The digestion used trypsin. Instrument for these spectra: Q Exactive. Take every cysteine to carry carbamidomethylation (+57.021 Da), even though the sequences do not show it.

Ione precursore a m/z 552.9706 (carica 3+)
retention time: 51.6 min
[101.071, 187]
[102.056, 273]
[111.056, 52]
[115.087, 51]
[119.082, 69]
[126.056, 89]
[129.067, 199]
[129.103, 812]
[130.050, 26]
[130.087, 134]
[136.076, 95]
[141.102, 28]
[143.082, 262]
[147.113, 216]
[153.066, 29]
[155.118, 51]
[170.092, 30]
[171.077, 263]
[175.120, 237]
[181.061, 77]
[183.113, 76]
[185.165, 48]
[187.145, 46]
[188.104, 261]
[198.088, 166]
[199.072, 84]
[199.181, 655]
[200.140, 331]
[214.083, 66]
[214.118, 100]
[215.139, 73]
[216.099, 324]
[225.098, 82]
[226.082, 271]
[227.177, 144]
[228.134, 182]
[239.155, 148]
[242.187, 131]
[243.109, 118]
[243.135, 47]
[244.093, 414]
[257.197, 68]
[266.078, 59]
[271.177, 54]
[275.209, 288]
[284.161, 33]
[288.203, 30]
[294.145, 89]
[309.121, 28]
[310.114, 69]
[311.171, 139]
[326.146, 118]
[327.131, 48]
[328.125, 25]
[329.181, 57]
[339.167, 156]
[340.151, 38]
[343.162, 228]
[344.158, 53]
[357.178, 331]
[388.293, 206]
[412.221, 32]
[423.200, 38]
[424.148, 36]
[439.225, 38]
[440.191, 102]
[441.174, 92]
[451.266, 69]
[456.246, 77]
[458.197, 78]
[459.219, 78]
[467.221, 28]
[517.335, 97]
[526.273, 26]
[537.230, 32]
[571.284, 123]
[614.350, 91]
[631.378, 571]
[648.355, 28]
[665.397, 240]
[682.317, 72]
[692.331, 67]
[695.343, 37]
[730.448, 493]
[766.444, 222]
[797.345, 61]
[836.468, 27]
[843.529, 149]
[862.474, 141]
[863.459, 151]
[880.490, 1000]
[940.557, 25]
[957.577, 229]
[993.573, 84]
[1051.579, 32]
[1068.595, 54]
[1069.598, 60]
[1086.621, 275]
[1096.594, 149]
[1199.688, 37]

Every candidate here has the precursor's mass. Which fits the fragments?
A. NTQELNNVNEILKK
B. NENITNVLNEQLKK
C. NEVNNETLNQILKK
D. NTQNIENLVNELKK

Chosen: D (NTQNIENLVNELKK).

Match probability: 99%
Marked peaks: {"y1-H2O+": 129.103, "y5+": 631.378, "y6+": 730.448, "int NIE": 357.178, "b2+": 216.099, "y2+": 275.209, "y9+": 1086.621, "Imm-E": 102.056, "a2+": 188.104, "y8+": 957.577, "int VNE": 343.162, "y1+": 147.113, "y3+": 388.293, "Imm-Q": 101.071, "b2-H2O+": 198.088, "int NIE-H2O": 339.167, "y7+": 843.529, "y1-NH3+": 130.087, "b5+": 571.284, "b3-H2O+": 326.146, "b4-H2O+": 440.191, "y4+": 517.335, "b4-NH3+": 441.174, "y5-NH3+": 614.350, "b2-NH3+": 199.072, "b4+": 458.197, "int ENLV": 456.246, "b6-H2O+": 682.317, "y2-H2O+": 257.197, "b7-NH3+": 797.345, "y9-NH3+": 1069.598, "y9-H2O+": 1068.595, "b3+": 344.158, "b3-NH3+": 327.131, "y10+": 1199.688, "y8-NH3+": 940.557}
Looks chimeric with: LINTLTYLR (2+), giving y1+ 175.120, b2+ 227.177, y2+ 288.203, y3+ 451.266, y5+ 665.397, y6+ 766.444, y7+ 880.490, y8+ 993.573